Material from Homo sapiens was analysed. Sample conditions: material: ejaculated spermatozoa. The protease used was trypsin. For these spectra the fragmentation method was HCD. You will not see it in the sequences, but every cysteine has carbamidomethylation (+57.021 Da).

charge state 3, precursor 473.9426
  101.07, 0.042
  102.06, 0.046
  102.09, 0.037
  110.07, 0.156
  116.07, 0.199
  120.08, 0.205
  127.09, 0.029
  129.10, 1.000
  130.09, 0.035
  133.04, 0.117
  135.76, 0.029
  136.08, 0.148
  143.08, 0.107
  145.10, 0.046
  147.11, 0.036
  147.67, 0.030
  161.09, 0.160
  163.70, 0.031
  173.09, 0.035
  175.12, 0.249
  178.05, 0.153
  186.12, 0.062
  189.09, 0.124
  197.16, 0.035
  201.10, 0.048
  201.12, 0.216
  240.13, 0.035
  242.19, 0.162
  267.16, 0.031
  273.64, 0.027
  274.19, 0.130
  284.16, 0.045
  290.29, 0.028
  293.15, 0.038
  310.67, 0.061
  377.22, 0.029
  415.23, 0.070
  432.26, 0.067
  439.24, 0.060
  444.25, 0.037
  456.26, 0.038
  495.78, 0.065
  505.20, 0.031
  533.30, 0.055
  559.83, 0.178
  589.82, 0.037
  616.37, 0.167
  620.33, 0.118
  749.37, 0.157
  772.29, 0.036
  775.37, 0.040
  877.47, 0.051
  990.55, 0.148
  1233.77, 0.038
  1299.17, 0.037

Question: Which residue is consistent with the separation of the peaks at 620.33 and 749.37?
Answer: Measured gap 129.04 versus residue mass 129.04: a match to glutamate (E).

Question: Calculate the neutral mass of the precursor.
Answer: In daltons, 1418.806, from (m/z − 1.00728) × 3.

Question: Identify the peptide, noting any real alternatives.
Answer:
  STLKIKESTKER (confidence 0.99)

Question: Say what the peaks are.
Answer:
m/z 102.06: imm E
m/z 161.09: a2
m/z 175.12: y1
m/z 189.09: b2
m/z 267.16: y4^2
m/z 284.16: b3-H2O
m/z 310.67: y5^2
m/z 415.23: y3-NH3
m/z 432.26: y3
m/z 439.24: y7^2
m/z 495.78: y8^2
m/z 533.30: y4
m/z 559.83: y9^2
m/z 616.37: y10^2
m/z 620.33: y5
m/z 749.37: y6
m/z 877.47: y7
m/z 990.55: y8